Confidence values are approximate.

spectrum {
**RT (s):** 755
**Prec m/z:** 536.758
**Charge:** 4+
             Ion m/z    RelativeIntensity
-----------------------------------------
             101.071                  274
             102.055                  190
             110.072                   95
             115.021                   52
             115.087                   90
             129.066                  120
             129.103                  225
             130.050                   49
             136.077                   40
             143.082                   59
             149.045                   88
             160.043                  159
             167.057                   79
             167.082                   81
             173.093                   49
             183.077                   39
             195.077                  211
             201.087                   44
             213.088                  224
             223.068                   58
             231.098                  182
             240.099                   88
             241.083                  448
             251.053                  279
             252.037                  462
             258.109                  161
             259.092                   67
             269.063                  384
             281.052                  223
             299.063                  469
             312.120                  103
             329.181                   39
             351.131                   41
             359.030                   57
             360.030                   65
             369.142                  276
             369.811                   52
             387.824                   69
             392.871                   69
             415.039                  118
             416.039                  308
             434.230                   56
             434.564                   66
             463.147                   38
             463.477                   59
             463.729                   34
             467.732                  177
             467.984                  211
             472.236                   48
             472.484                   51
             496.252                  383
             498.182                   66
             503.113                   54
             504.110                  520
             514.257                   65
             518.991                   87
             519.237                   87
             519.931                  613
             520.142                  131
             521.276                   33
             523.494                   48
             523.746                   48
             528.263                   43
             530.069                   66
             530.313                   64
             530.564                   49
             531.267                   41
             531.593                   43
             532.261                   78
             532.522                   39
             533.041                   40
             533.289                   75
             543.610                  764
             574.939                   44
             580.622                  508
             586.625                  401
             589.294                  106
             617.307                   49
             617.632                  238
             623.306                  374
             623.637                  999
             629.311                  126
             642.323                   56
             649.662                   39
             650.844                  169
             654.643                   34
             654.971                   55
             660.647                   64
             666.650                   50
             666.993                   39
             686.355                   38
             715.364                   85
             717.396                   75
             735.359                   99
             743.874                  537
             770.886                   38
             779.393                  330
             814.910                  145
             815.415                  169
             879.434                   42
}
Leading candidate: EEQEAAGEGRNQQKLRGED
Reliability: 0.99
Formula: C84H138N30O36
Calculated monoisotopic mass: 2142.9890 Da
Share of listed intensity explained: 40%
Backbone bonds with an ion: 9 of 18
Source protein: Golgi membrane protein 1 (GOLM1, Q8NBJ4)
Measured neutral mass: 2143.003 Da
Order taken from the database: G9-Q13, L15-D19
Ion assignments: 543.610 y15^3+ | 519.931 y14^3+ | 743.874 y13^2+ | 241.083 b2-H2O | 586.625 y16^3+ | 496.252 y13^3+ | 779.393 y14^2+ | 369.142 b3-H2O | 101.071 Imm-Q | 102.055 a1 | 231.098 a2 | 815.415 y15^2+ iso1 | 650.844 y11^2+ | 258.109 int(AGE) | 814.910 y15^2+ | 629.311 y17^3+ | 589.294 y5 | 735.359 y13-NH3^2+ | 240.099 int(AGE-H2O) | 715.364 y12^2+ | 717.396 y6 | 259.092 b2 | 434.564 y11^3+ iso1 | 498.182 b4-H2O | 642.323 y11-NH3^2+ | 434.230 y11^3+ | 472.484 y17^4+ iso1 | 472.236 y17^4+ | 879.434 y16^2+ | 770.886 y14-NH3^2+

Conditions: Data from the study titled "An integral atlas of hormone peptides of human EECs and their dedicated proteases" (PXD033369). Taxon: Homo sapiens. Sample conditions: genotype: wild type. The peptides were analyzed without enzymatic digestion. Acquired on Orbitrap Exploris 480.